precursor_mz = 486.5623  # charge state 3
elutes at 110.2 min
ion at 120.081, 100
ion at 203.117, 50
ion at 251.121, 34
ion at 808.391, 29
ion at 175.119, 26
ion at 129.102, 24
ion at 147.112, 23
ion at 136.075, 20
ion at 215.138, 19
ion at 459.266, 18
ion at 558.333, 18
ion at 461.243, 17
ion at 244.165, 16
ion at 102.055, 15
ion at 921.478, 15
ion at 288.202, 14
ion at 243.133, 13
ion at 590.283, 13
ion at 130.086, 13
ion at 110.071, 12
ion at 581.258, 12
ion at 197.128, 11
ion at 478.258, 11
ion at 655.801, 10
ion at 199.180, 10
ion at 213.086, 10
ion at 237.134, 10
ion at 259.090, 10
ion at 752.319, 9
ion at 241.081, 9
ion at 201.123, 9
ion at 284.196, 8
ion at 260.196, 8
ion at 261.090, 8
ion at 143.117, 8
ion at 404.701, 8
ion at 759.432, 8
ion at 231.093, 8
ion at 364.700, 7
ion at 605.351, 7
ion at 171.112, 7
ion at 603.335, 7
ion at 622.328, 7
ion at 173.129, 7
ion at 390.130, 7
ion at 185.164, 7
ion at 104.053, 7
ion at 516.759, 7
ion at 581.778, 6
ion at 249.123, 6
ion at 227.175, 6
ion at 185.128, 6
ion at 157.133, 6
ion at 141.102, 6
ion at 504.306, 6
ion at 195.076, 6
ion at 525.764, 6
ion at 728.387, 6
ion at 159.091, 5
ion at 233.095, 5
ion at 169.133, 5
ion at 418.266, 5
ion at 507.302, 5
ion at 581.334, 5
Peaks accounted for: imm. E at 102.055, imm. M at 104.053, imm. F at 120.081, y1-H2O at 129.102, y1-NH3 at 130.086, y1 at 147.112, a2 at 251.121, internal MEE at 390.130, y7²⁺ at 404.701, y8²⁺ at 461.243, y4 at 507.302, y9-H2O²⁺ at 516.759, y9²⁺ at 525.764, y10-NH3²⁺ at 581.778, y10²⁺ at 590.283, y5 at 622.328, y11²⁺ at 655.801, y7 at 808.391, y8 at 921.478
Peptide call: FMEELGEDRFGK
Probability correct: 99%
Elemental formula: C64H96N16O21S
Calculated monoisotopic mass: 1456.6657 Da
Precursor mass error: -0.4 ppm
Explained intensity: 42%
Bond coverage: 8 of 11
Observed mass: 1456.665 Da
Residues whose order the peaks leave open: G6-E7, R9-G11

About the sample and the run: The sample analysed here came from Homo sapiens. The sample: material: colorectal tissue, microdissected cells (FFPE); clinical group: cancer. The proteins had been digested by trypsin. Peptide fragmentation: HCD.